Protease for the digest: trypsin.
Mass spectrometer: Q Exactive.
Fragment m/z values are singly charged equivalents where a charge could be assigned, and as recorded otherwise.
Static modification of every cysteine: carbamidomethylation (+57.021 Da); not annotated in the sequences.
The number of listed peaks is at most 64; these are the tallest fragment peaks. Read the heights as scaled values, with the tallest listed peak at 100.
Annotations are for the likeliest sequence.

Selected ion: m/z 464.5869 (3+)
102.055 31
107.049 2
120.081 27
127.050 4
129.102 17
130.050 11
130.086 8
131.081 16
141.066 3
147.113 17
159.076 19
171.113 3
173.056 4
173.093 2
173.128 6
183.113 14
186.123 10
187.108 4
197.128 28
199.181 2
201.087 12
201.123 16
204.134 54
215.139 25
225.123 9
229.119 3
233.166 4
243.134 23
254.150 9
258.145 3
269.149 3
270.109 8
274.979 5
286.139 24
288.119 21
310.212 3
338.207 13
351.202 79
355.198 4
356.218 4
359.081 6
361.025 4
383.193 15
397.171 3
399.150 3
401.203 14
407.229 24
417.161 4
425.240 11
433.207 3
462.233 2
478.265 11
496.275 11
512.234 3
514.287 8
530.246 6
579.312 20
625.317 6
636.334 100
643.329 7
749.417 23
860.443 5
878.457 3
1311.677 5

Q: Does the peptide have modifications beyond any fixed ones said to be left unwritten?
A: None to report.

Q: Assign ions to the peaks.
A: 147.113 = y1; 204.134 = y2; 351.202 = y3; 579.312 = y5; 636.334 = y6; 749.417 = y7; 878.457 = y8; 243.134 = b2; 356.218 = b3; 514.287 = b5; 643.329 = b6; 129.102 = y1-H2O; 130.086 = y1-NH3; 186.123 = y2-H2O; 187.108 = y2-NH3; 860.443 = y8-H2O; 225.123 = b2-H2O; 338.207 = b3-H2O; 425.240 = b4-H2O; 496.275 = b5-H2O; 625.317 = b6-H2O; 102.055 = a1; 215.139 = a2; 131.081 = int. SA-CO; 141.066 = int. SA-H2O; 159.076 = int. SA; 171.113 = int. LG; 173.056 = int. GD; 173.093 = int. AE-CO; 173.128 = int. LS-CO; 183.113 = int. LS-H2O; 201.087 = int. AE; 201.123 = int. LS; 229.119 = int. DI; 270.109 = int. SAE-H2O; 286.139 = int. LGD; 288.119 = int. SAE; 401.203 = int. LSAE; 433.207 = int. GDIF; 120.081 = imm. F

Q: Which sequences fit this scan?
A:
#1 ELLSAELGDIFGK (99%)